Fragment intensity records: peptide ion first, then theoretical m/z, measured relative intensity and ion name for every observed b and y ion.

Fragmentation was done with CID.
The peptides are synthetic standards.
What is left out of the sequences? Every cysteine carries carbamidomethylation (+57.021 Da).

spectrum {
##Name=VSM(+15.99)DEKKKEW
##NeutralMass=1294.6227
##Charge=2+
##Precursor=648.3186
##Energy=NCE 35
Mass,Intensity,assignment
205.097,6,y1
334.140,6,y2
449.170,18,b4
462.235,18,y3
481.751,18,y7(2+)
546.274,88,b9(2+)
555.268,100,y8(2+)
578.213,6,b5
590.330,12,y4
598.784,94,y9(2+)
706.308,6,b6
718.425,47,y5
834.403,35,b7
847.467,35,y6
962.494,53,y7
1109.530,6,y8
}

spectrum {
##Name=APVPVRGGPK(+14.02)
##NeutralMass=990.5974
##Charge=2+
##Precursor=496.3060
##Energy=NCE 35
Mass,Intensity,assignment
169.097,15,b2
258.181,2,y2
268.166,8,b3
362.727,77,y7(2+)
367.719,2,b8(2+)
372.224,4,y4
412.261,21,y8(2+)
416.245,1,b9(2+)
460.787,47,y9(2+)
464.287,18,b5
528.325,3,y5
620.388,3,b6
627.394,3,y6
724.446,100,y7
734.431,5,b8
823.515,14,y8
831.484,1,b9
920.568,1,y9
}

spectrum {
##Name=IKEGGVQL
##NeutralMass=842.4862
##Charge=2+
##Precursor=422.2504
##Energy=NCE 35
Mass,Intensity,assignment
132.102,24,y1
214.629,1,b4(2+)
242.186,70,b2
243.140,31,b5(2+)
260.160,29,y2
292.674,3,b6(2+)
356.703,97,b7(2+)
359.229,4,y3
365.708,7,y7(2+)
371.229,10,b3
416.250,5,y4
428.250,3,b4
473.272,9,y5
485.272,5,b5
584.340,71,b6
602.314,78,y6
712.399,100,b7
730.409,19,y7
}

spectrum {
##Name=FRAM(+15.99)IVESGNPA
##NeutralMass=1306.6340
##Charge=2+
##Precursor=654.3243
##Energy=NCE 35
Mass,Intensity,assignment
187.108,10,y2
301.151,2,y3
304.177,1,b2
358.172,2,y4
445.204,8,y5
522.249,3,b4
561.274,12,b10(2+)
574.247,15,y6
580.790,1,y11(2+)
609.800,14,b11(2+)
635.333,9,b5
673.315,6,y7
734.402,24,b6
786.399,2,y8
863.444,19,b7
950.476,6,b8
1004.472,3,y10
1007.498,6,b9
1121.541,100,b10
}

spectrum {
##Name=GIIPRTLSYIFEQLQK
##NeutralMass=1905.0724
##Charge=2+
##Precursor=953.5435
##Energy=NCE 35
Mass,Intensity,assignment
275.171,2,y2
381.250,1,b4
388.255,9,y3
501.293,4,b9(2+)
516.314,16,y4
534.790,1,y8(2+)
537.351,5,b5
557.835,4,b10(2+)
578.306,3,y9(2+)
631.369,8,b11(2+)
634.848,3,y10(2+)
638.398,5,b6
645.357,16,y5
685.372,2,y11(2+)
695.890,9,b12(2+)
751.482,25,b7
759.919,13,b13(2+)
763.422,4,y12(2+)
792.425,40,y6
811.949,51,y13(2+)
816.461,18,b14(2+)
838.515,17,b8
868.491,25,y14(2+)
880.491,16,b15(2+)
905.509,19,y7
925.033,27,y15(2+)
1001.578,41,b9
1068.572,9,y8
1114.662,100,b10
1155.604,15,y9
1261.730,60,b11
1268.688,5,y10
1369.736,9,y11
1390.773,88,b12
1518.832,47,b13
1525.837,2,y12
1622.890,13,y13
1631.916,71,b14
1759.974,21,b15
}

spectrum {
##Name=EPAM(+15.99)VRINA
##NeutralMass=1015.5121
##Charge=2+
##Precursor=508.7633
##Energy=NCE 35
Mass,Intensity,assignment
204.098,37,y2
317.182,20,y3
360.197,5,y6(2+)
395.716,64,y7(2+)
444.242,3,y8(2+)
464.239,31,b8(2+)
473.283,100,y4
544.244,3,b5
572.352,58,y5
719.387,5,y6
790.424,5,y7
}